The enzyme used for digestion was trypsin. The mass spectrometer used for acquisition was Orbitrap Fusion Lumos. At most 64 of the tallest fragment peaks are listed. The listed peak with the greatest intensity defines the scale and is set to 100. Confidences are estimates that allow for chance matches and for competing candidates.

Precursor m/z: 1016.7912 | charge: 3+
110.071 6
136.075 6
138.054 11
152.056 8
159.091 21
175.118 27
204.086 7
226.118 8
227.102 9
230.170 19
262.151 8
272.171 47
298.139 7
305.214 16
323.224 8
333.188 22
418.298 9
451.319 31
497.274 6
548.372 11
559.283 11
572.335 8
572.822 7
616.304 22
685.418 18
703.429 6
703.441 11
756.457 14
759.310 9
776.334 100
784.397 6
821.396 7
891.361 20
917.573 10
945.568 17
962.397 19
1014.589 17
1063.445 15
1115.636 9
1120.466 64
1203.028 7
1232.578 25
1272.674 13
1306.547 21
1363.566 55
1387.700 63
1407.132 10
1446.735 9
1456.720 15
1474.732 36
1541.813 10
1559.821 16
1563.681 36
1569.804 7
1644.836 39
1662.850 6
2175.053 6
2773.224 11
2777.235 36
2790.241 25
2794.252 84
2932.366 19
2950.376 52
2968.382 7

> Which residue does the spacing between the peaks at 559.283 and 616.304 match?
gap=57.021; residue=glycine (G); residue mass=57.021

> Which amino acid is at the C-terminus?
Arginine (R)

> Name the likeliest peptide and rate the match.
1. (+304.21)-LERLES(+79.97)EEDSIGWGTADC(+57.02)GPEASR - 0.99

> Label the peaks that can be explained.
- 776.334: y7+
- 1120.466: y11+
- 1387.700: b9-H3PO4+
- 1363.566: y13+
- 1644.836: b12-H3PO4+
- 1474.732: b10-H3PO4+
- 1563.681: y15+
- 175.118: y1+
- 616.304: y6+
- 333.188: y3+
- 1306.547: y12+
- 159.091: imm(W)
- 891.361: y8+
- 962.397: y9+
- 945.568: b5+
- 1014.589: b6-H3PO4+
- 305.214: whole tag
- 1063.445: y10+
- 1272.674: b8-H3PO4+
- 703.441: b3+
- 559.283: y5+
- 917.573: a5+
- 227.102: internal PE
- 759.310: y7-NH3+
- 418.298: b1+
- 262.151: y2+
- 298.139: internal PEA
- 2175.053: b17-H3PO4+

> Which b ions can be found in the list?
b1, b3 and b5.

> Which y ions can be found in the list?
y1, y2, y3, y5, y6, y7, y8, y9, y10, y11, y12, y13 and y15.

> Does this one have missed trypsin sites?
Number missed: 1, directly after R3.